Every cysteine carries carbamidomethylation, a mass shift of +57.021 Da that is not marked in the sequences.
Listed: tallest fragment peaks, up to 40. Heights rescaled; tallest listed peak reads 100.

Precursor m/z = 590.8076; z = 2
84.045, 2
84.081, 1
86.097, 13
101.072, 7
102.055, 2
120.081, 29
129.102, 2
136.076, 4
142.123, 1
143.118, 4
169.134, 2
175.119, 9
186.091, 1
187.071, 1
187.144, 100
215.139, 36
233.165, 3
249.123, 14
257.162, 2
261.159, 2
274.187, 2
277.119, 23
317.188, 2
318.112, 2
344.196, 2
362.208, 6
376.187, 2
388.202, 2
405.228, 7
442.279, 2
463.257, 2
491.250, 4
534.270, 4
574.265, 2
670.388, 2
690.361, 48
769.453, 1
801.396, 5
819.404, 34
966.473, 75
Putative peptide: TLFEVGEMVR
How sure: 0.99
Modifications: none; Elemental formula: C52H85N13O16S; Theoretical neutral mass: 1179.5958 Da
Peak identities:
84.045, 2 [imm(E-18)]
84.081, 1 [?]
86.097, 13 [imm(L/I)]
101.072, 7 [?]
102.055, 2 [imm(E)]
120.081, 29 [imm(F)]
129.102, 2 [?]
136.076, 4 [?]
142.123, 1 [?]
143.118, 4 [?]
169.134, 2 [?]
175.119, 9 [y1]
186.091, 1 [?]
187.071, 1 [GE internal]
187.144, 100 [a2]
215.139, 36 [b2]
233.165, 3 [LF-28 internal]
249.123, 14 [FE-28 internal]
257.162, 2 [y2-17]
261.159, 2 [LF internal]
274.187, 2 [y2]
277.119, 23 [FE internal]
317.188, 2 [?]
318.112, 2 [GEM internal]
344.196, 2 [b3-18]
362.208, 6 [b3]
376.187, 2 [FEV internal]
388.202, 2 [y3-17]
405.228, 7 [y3]
442.279, 2 [?]
463.257, 2 [a4]
491.250, 4 [b4]
534.270, 4 [y4]
574.265, 2 [y5-17]
670.388, 2 [?]
690.361, 48 [y6]
769.453, 1 [?]
801.396, 5 [y7-18]
819.404, 34 [y7]
966.473, 75 [y8]

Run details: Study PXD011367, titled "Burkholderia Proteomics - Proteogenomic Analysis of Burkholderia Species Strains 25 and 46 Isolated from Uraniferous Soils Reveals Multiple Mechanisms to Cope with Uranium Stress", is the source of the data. Sample from Burkholderia sp. H5.7(2011). Sample conditions: strain: SRS-46; genome: SAMN08567954; material: cells; treatment: untreated (no uranium); dose: 0 µM uranium; time: 1 day; medium: 4 M medium with 0.04% yeast extract. Proteins were digested with trypsin. Acquisition was done on Q Exactive.